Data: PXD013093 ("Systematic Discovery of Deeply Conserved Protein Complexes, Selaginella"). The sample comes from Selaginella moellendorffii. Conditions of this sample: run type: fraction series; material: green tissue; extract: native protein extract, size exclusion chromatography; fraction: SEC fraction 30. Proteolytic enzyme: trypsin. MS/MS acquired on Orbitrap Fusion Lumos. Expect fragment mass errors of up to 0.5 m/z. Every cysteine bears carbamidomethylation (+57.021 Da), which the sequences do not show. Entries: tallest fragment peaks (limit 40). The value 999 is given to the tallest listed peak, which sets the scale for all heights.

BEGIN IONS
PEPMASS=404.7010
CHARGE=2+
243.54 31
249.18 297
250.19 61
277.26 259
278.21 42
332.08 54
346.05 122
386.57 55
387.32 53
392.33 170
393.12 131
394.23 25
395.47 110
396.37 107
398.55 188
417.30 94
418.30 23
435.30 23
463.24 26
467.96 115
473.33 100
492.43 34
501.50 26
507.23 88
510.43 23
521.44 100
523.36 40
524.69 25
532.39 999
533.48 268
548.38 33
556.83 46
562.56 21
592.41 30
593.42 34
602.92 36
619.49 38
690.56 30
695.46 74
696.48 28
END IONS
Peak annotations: 417.30: y4; 532.39: y5 +D; 695.46: y6 +Y; 277.26: b2 +LY; 392.33: b3 +D; 463.24: b4 +A; 249.18: a2; 435.30: a4; 418.30: y4 isotope; 533.48: y5 isotope; 696.48: y6 isotope
Proposed peptide: LYDAGNR - strong
Formula: C34H53N11O12
Calculated mass: 807.3875 Da
Matched intensity: 56%
Residues whose order the peaks leave open: G5-R7